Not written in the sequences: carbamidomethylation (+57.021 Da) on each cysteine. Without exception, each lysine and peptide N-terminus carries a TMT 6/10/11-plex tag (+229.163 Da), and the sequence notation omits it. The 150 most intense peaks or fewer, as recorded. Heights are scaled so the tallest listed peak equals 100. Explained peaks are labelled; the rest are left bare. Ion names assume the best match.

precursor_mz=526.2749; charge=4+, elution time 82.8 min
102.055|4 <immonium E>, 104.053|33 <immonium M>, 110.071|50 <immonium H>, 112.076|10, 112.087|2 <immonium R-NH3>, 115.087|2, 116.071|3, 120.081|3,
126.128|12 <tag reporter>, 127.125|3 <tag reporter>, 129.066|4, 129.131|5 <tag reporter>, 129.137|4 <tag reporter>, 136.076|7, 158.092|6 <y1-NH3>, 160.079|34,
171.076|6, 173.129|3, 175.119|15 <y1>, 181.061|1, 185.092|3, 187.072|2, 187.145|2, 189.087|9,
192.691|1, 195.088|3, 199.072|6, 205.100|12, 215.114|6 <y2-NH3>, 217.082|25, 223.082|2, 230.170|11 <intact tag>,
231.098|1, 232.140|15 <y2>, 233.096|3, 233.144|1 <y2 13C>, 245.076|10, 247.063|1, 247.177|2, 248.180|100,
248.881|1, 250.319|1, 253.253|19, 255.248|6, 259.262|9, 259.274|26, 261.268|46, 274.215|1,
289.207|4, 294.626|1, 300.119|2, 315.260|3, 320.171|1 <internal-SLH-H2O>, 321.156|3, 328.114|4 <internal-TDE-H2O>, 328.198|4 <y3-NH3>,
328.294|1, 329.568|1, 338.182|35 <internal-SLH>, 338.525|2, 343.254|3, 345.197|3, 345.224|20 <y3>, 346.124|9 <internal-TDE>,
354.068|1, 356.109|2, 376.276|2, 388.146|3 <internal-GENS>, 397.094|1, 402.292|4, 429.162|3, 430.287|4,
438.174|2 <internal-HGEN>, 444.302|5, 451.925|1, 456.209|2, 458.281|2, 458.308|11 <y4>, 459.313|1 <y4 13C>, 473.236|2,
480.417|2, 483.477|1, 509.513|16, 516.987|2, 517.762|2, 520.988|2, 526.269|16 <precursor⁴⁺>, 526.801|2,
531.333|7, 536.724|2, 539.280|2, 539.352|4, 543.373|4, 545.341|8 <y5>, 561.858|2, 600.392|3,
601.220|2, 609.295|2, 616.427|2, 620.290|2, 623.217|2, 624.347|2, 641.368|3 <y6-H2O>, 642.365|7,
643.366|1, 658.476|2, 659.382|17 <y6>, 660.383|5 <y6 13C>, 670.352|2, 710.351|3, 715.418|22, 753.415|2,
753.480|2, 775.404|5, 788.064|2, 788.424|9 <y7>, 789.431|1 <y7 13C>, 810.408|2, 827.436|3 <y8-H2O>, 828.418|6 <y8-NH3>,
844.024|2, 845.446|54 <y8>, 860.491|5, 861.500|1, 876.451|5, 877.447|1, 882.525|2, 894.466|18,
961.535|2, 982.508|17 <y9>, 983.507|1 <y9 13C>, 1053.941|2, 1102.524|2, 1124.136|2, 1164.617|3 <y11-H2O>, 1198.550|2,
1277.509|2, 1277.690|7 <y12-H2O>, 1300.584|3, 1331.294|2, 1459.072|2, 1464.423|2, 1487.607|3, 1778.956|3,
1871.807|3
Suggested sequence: MTDETISLHGENSLIGR
Reliability: 99%
Modified residues: only the fixed ones
Formula: C85[13C]4H149N24[15N]O31S
Precursor mass error: +1.3 ppm
Residues whose order the peaks leave open: M1-L8

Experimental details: Organism(s): Mytilus galloprovincialis. Proteins were proteolysed with trypsin. Recorded on LTQ Orbitrap Elite.